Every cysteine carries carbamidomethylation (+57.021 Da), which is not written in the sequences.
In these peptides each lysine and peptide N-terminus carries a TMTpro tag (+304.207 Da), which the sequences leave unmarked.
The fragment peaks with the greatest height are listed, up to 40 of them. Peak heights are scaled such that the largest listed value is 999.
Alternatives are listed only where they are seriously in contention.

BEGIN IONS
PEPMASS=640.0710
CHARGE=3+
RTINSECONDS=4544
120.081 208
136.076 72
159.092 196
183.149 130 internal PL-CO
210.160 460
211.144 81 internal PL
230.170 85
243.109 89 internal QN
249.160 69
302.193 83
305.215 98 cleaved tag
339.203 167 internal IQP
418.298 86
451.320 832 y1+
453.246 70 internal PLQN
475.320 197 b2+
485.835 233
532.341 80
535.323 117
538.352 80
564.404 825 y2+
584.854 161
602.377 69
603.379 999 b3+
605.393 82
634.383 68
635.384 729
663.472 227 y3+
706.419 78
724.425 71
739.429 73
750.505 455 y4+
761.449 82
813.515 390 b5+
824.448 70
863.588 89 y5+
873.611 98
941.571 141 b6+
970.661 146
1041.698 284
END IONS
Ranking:
1) GIQPLQNLSVLK | 99%
Theoretical neutral mass: 1917.1908 Da; Protein: Maleylacetoacetate isomerase (Gstz1, Q9WVL0); Residues: 109-120; Species: Mus musculus; Measured neutral mass: 1917.191 Da; Specificity: one end was not made by the enzyme; Stretches of unproven order: G1-I2, P4-L5

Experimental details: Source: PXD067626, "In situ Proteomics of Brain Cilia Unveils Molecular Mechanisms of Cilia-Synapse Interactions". The material is from Mus musculus. Recorded for this sample: extract: streptavidin-enriched biotinylated proteins; fraction: fraction 11. Proteolysis was carried out with trypsin. Dissociation method: HCD.